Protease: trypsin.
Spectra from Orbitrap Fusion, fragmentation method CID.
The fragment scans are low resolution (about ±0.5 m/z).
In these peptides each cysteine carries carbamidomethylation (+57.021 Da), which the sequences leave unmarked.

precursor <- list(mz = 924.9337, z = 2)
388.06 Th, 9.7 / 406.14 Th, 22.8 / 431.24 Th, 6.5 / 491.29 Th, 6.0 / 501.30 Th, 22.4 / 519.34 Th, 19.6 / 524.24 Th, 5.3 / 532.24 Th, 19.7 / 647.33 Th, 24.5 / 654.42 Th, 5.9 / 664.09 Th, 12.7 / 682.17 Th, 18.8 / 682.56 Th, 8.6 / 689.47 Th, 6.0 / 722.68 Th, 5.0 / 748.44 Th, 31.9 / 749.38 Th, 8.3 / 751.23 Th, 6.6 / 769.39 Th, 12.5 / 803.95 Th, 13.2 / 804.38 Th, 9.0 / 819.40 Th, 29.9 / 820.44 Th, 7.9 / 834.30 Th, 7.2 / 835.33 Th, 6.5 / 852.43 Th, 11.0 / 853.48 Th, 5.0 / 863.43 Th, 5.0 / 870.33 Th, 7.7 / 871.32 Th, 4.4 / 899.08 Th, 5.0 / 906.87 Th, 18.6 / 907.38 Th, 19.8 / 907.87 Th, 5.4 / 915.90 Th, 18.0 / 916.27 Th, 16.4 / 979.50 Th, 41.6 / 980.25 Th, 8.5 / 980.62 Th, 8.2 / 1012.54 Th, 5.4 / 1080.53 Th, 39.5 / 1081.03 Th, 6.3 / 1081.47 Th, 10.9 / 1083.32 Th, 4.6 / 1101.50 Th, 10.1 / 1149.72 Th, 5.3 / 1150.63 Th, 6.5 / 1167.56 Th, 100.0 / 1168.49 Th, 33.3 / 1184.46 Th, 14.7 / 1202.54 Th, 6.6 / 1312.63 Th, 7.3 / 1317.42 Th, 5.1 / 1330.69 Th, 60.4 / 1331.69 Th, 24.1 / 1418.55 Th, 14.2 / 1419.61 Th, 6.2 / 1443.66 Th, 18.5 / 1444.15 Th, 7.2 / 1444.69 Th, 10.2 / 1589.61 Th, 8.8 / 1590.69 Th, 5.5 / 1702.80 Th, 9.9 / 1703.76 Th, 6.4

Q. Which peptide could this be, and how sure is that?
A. ELYLYSTCATDTGNIK (confident)

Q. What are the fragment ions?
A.
  388.06 b3-18
  406.14 b3
  431.24 y4
  491.29 a4
  501.30 b4-18
  519.34 b4
  532.24 y5
  647.33 y6
  654.42 a5
  682.17 b5
  722.68 y13^2
  748.44 y7
  749.38 y7 M+1
  751.23 b6-18
  769.39 b6
  803.95 y14^2
  819.40 y8
  820.44 y8 M+1
  852.43 b7-18
  853.48 b7-18 M+1
  870.33 b7
  871.32 b7 M+1
  915.90 precursor-18^2
  979.50 y9
  1012.54 b8-18
  1080.53 y10
  1083.32 b9-18
  1101.50 b9
  1149.72 y11-18
  1150.63 y11-17
  1167.56 y11
  1168.49 y11 M+1
  1184.46 b10-18
  1202.54 b10
  1312.63 y12-18
  1317.42 b11
  1330.69 y12
  1331.69 y12 M+1
  1418.55 b12
  1419.61 b12 M+1
  1443.66 y13
  1589.61 b14
  1590.69 b14 M+1
  1702.80 b15
  1703.76 b15 M+1

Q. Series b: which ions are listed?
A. b3, b4, b5, b6, b7, b9, b10, b11, b12, b14 and b15.

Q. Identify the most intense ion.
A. The peak at m/z 1167.56 is assigned to y11, which represents the last 11 residues (STCATDTGNIK), charge 1+.

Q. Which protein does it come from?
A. Uncharacterized protein (AB1Y20_003966, A0AB34J8I8), residues 317 to 332.